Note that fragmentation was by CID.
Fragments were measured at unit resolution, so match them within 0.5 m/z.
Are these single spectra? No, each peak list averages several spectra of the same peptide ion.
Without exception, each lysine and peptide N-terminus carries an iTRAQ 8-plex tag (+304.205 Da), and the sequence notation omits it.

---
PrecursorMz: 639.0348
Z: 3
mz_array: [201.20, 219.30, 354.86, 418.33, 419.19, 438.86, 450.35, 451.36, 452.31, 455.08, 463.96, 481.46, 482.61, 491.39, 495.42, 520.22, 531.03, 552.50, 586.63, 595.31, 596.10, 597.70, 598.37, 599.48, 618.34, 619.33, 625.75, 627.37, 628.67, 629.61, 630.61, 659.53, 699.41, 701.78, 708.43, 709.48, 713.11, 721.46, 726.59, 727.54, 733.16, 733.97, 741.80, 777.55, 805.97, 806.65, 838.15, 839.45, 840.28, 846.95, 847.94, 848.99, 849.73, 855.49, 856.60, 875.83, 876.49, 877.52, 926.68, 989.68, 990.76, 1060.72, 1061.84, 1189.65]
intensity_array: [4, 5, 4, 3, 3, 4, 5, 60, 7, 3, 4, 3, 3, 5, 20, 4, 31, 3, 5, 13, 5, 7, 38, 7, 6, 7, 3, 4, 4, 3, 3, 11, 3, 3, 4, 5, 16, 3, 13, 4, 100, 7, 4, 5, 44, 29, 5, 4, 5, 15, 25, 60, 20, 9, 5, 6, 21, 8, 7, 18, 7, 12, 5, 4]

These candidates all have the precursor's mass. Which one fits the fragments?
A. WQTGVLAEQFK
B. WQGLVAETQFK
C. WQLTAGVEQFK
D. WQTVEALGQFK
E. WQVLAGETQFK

Best fit: A
Compare the matched b and y ions: 15 for A, 7 for B, 9 for C, 7 for D and 8 for E.

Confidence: 99%
Ion assignments:
451.36 → y(1)
726.59 → y(3)
855.49 → y(4)
926.68 → y(5)
463.96 → y(5)++
713.11 → y(10)++
491.39 → b(1)
619.33 → b(2)
777.55 → b(4)
876.49 → b(5)
438.86 → b(5)++
989.68 → b(6)
495.42 → b(6)++
1060.72 → b(7)
531.03 → b(7)++
1189.65 → b(8)
595.31 → b(8)++
659.53 → b(9)++
733.16 → b(10)++
708.43 → y(3)-H2O
709.48 → y(3)-NH3
598.37 → y(2) or y(8)++
452.31 → y(1) M+1
727.54 → y(3) M+1
856.60 → y(4) M+1
877.52 → b(5) M+1
990.76 → b(6) M+1
1061.84 → b(7) M+1